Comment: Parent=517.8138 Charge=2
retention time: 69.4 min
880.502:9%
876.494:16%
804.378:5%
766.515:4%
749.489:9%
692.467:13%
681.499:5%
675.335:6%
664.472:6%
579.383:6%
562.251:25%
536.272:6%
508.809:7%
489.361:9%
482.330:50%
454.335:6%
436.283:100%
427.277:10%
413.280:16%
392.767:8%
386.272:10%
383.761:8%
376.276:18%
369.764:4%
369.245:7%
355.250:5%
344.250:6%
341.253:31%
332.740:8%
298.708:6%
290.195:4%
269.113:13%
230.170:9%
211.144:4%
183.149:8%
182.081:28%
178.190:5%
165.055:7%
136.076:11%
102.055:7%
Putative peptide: [+229.1629]-RLPIGSY (very high)
Calculated monoisotopic mass: 1033.6123 Da
Precursor mass error: +0.7 ppm
Share of listed intensity explained: 36%
Bond coverage: 5 of 6
Protein match: Mimecan (OGN, P20774)
Location: 291-297
Taxon: Homo sapiens
Neutral mass: 1033.613 Da
Order taken from the database: P3-I4
Fragment ions: 136.076 is imm Y; 182.081 is y1; 230.170 is tag ion; 269.113 is y2; 355.250 is b4^2+; 383.761 is b5^2+; 386.272 is b1; 427.277 is b6^2+; 482.330 is b2-NH3; 508.809 is precursor-H2O^2+; 536.272 is y5; 579.383 is b3-NH3; 692.467 is b4-NH3; 749.489 is b5-NH3; 766.515 is b5

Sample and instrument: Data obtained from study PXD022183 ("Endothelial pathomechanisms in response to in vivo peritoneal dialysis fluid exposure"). The biological source of the sample is Homo sapiens. Cleaved with trypsin. The instrument was Q Exactive, and the fragmentation method was HCD.